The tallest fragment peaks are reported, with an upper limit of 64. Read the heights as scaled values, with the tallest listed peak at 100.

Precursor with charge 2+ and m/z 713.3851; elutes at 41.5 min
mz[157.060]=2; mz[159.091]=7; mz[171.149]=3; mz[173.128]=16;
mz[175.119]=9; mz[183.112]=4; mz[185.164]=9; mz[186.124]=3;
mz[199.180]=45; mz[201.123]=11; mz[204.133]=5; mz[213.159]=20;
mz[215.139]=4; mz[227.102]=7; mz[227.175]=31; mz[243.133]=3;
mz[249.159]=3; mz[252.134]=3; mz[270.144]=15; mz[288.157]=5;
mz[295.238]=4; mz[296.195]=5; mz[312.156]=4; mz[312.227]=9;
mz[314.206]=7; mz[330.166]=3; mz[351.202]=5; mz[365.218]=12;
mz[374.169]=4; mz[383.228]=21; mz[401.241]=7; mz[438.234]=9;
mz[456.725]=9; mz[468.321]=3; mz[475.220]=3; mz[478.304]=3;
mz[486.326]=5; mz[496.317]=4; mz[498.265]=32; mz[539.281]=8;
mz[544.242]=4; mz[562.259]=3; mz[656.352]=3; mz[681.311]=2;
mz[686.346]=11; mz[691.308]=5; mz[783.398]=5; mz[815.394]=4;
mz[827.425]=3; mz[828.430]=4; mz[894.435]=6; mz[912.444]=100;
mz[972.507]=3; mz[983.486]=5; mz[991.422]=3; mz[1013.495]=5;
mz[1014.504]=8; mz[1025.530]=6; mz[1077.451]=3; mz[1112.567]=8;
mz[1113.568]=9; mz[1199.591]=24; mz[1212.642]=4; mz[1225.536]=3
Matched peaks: -
Top candidate: unassigned
Precursor neutral mass: 1424.756 Da

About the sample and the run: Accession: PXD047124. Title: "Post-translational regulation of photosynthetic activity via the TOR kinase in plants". Taxonomy: Nicotiana benthamiana. Recorded for this sample: material: leaf; treatment: biotin labelling; time: 2 h; extract: streptavidin enrichment of biotinylated proteins. Protease for the digest: trypsin. The measurements used Q Exactive as the mass spectrometer and HCD for fragmentation.